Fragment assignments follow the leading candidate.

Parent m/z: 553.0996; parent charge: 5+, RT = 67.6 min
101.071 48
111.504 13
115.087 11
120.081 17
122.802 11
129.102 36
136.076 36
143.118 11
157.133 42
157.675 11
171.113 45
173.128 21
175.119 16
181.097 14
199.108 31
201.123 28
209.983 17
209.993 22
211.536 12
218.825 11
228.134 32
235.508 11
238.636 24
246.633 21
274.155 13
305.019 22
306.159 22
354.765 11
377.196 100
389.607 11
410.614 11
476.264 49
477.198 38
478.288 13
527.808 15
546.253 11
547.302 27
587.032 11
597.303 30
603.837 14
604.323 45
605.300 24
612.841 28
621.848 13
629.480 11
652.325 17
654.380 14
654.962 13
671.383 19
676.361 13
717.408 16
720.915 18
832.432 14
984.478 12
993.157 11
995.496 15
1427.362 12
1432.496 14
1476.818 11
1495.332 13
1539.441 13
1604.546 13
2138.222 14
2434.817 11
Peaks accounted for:
175.119: y1
306.159: y2
377.196: y3
476.264: y4
238.636: y4++
547.302: y5
274.155: y5++
604.323: y6
717.408: y7
832.432: y8
995.496: y9
597.303: y11++
201.123: b2
527.808: b9++
621.848: b11++
671.383: b12++
720.915: b13++
652.325: y12-H2O++
612.841: b11-H2O++
173.128: a2
143.118: IG-CO internal
171.113: IG internal
181.097: PT-H2O internal
199.108: PT internal
228.134: VQ internal
477.198: PTYD internal
101.071: imm. Q
136.076: imm. Y
Top hit: LSLM(+15.99)VRPQLSTVVQPTYDIGAVAMR, 0.99
Modifications: oxidation on M4
Calculated mass: 2760.4666 Da
Backbone bonds with an ion: 15 of 24
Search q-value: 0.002
Source protein: Catabolite control protein A (ccpA, P25144)
Position in protein: 280-304
Residues whose order the peaks leave open: L1-S2, L3-L9, S10-T11, P15-T16

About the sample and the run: Source organism: Bacillus subtilis subsp. subtilis str. 168. The protease used was trypsin. Instrument of acquisition: Q Exactive HF.